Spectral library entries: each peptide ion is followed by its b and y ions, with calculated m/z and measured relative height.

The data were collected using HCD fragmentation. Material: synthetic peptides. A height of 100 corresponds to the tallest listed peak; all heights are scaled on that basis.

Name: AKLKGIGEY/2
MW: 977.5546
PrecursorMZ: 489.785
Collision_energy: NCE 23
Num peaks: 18
182.081 76 y1
200.139 48 b2
306.216 1 b6 2+
311.124 4 y2
313.223 12 b3
334.726 1 b7 2+
368.145 14 y3
399.248 53 b8 2+
441.318 16 b4
454.266 27 y8 2+
498.340 3 b5
538.251 14 y5
611.424 27 b6
666.346 21 y6
668.445 10 b7
779.430 100 y7
797.488 58 b8
907.525 2 y8

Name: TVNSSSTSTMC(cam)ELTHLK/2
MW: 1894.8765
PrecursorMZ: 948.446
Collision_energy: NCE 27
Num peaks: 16
147.113 7 y1
201.123 46 b2
260.197 12 y2
315.166 38 b3
397.256 14 y3
402.198 10 b4
489.230 9 b5
498.303 47 y4
791.366 17 y14 2+
848.387 100 y15 2+
900.461 48 y7
1031.501 38 y8
1132.549 31 y9
1219.581 49 y10
1320.629 40 y11
1407.661 31 y12

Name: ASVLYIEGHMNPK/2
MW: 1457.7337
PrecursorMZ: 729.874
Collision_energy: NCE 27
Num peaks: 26
147.113 2 y1
159.076 5 b2
244.166 30 y2
258.145 35 b3
358.208 14 y3
371.229 32 b4
463.232 8 y8 2+
489.249 13 y4
534.292 16 b5
544.763 29 y9 2+
601.305 45 y10 2+
608.295 2 b11 2+
626.308 11 y5
647.376 4 b6
650.840 20 y11 2+
683.329 38 y6
694.356 10 y12 2+
776.419 1 b7
812.372 71 y7
925.456 87 y8
970.499 6 b9
1088.519 100 y9
1101.540 8 b10
1201.603 34 y10
1215.583 21 b11
1300.672 3 y11

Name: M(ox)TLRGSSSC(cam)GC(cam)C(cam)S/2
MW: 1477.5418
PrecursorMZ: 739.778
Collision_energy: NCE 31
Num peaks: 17
249.090 5 b2
266.081 100 y2
426.111 17 y3
483.133 6 y4
518.276 5 b4
527.226 11 b10 2+
575.297 3 b5
607.242 3 b11 2+
643.163 4 y5
662.329 14 b6
749.361 14 b7
817.227 5 y7
836.393 21 b8
996.424 24 b9
1053.445 23 b10
1117.382 4 y10
1213.476 50 b11

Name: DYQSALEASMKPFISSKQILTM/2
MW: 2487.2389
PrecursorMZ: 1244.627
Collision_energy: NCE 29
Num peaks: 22
251.106 9 y2
364.190 5 y3
407.156 19 b3
494.188 18 b4
565.225 37 b5
605.333 11 y5
678.309 40 b6
807.352 32 b7
820.460 8 y7
878.389 51 b8
905.976 9 y16 2+
907.492 32 y8
965.421 30 b9
1006.493 79 b18 2+
1041.552 11 y19 2+
1063.035 100 b19 2+
1096.462 9 b10
1105.582 30 y20 2+
1119.577 72 b20 2+
1170.101 53 b21 2+
1187.113 13 y21 2+
1264.697 40 y11